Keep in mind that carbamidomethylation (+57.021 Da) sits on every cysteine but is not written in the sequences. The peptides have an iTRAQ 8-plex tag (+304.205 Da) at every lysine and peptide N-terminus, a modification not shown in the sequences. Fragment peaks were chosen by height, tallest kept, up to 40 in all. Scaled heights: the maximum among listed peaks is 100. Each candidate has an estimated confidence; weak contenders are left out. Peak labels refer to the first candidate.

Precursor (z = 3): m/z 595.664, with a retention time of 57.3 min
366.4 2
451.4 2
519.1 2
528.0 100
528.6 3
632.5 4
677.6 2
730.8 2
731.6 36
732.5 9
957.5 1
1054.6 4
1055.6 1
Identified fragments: 957.5 (y10), 1054.6 (y11 +P), 528.0 (y11(2+)), 632.5 (b3 +VDI), 731.6 (b4 +V), 732.5 (b4 iso1), 1055.6 (y11 iso1)
Possible peptides:
1. VDIVPPGGENAGSLR (very likely)
PTMs: only the fixed ones | Molecular formula: C70[13C]7H129N22[15N]O25 | Explained intensity: 93% | Bonds covered: 3 of 14 | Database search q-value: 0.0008 | Protein: G protein-regulated inducer of neurite outgrowth 1 (Gprin1, A0A8I6AJM0) | Protein positions: 172-186

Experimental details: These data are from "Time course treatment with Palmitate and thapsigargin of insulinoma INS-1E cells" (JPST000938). In terms of species, the sample is from Rattus rattus. The sample: material: INS-1E insulinoma cells; strain: INS-1E. Proteolytic enzyme: trypsin. Note that the data were acquired on LTQ Orbitrap Velos with CID fragmentation. Fragment tolerance: 0.5 m/z.